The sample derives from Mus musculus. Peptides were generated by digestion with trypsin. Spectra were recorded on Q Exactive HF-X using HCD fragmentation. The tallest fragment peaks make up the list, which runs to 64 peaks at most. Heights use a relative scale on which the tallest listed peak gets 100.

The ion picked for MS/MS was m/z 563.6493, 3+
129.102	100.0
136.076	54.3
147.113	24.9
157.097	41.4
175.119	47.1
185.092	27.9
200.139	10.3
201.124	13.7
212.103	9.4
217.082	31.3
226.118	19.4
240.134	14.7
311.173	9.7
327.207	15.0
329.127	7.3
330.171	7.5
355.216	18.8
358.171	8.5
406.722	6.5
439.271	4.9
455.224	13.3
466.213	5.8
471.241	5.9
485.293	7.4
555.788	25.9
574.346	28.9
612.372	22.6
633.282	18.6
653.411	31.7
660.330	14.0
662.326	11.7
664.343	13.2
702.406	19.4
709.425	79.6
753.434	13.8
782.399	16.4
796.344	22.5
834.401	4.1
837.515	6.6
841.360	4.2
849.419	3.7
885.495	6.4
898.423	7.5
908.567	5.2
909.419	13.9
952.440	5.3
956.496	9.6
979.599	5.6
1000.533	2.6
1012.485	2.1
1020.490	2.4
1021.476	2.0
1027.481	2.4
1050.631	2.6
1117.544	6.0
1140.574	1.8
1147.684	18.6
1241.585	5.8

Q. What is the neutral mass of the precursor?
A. A neutral mass of 1687.926 Da follows from (m/z − 1.00728) × 3.

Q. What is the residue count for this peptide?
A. 18 residues long.

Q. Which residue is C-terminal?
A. Lysine (K).

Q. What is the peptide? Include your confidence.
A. SPTGAQPAAAKPPPLSAK
Match confidence: 99%

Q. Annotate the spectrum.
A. 129.10 y1-H2O; 147.11 y1; 157.10 a2; 185.09 b2; 200.14 y2-H2O; 201.12 y2-NH3; 240.13 internal PAA; 311.17 internal PAAA; 355.22 y7^2; 358.17 internal TGAQ; 455.22 internal PTGAQ; 574.35 y12^2; 612.37 y6; 702.41 y15^2; 709.43 y7; 837.52 y8; 979.60 y10; 1050.63 y11; 1147.68 y12
Likely interfering peptide: MSQPQPGNQGPQTYR (3+, m/z 563.60): 175.12 y1; 664.34 y5; 849.42 y7; 1020.49 y9; 1117.54 y10